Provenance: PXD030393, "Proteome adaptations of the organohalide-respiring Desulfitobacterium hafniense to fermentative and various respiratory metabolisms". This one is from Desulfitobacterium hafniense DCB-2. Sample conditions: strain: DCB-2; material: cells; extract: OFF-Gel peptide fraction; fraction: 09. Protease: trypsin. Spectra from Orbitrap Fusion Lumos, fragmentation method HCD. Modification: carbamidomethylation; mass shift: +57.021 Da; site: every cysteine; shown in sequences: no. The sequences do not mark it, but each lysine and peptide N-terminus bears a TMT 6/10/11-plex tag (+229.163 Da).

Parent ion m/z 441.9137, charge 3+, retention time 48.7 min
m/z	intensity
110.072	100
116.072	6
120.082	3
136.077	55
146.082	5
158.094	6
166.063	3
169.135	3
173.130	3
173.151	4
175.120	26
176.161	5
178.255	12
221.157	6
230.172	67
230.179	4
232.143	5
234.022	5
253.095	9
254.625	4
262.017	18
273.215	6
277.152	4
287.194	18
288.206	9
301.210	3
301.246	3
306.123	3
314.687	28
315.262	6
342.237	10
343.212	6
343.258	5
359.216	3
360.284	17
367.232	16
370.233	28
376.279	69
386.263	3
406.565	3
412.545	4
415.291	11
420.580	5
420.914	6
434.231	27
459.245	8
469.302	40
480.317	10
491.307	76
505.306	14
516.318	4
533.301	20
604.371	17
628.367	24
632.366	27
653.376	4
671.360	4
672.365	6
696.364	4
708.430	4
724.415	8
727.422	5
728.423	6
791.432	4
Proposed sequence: GM(+15.99)VYHDK
Confidence in the match: secure, 99%
Molecular formula: C53[13C]8H96N12[15N]2O16S; Precursor mass error: +10.1 ppm; Matched intensity: 67%; Bonds covered: 6 of 6; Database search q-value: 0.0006; Protein match: Small ribosomal subunit protein uS8 (rpsH, B8G1Y0); Protein positions: 18-24; Measured neutral mass: 1322.719 Da; Peptide ends: one end was not made by the enzyme
Annotation:
110.072	100	immonium H
116.072	6	?
120.082	3	?
136.077	55	immonium Y
146.082	5	?
158.094	6	?
166.063	3	?
169.135	3	?
173.130	3	?
173.151	4	?
175.120	26	?
176.161	5	?
178.255	12	?
221.157	6	?
230.172	67	whole tag
230.179	4	?
232.143	5	?
234.022	5	?
253.095	9	internal HD
254.625	4	?
262.017	18	?
273.215	6	?
277.152	4	?
287.194	18	b1
288.206	9	?
301.210	3	?
301.246	3	?
306.123	3	?
314.687	28	y3++
315.262	6	?
342.237	10	?
343.212	6	?
343.258	5	?
359.216	3	?
360.284	17	?
367.232	16	?
370.233	28	b2-CH4SO
376.279	69	y1
386.263	3	?
406.565	3	?
412.545	4	?
415.291	11	?
420.580	5	precursor-CH4SO+++
420.914	6	precursor-CH4SO+++ M+1
434.231	27	b2
459.245	8	?
469.302	40	b3-CH4SO
480.317	10	?
491.307	76	y2
505.306	14	a3
516.318	4	?
533.301	20	b3
604.371	17	?
628.367	24	y3
632.366	27	b4-CH4SO
653.376	4	?
671.360	4	?
672.365	6	?
696.364	4	b4
708.430	4	?
724.415	8	?
727.422	5	?
728.423	6	?
791.432	4	y4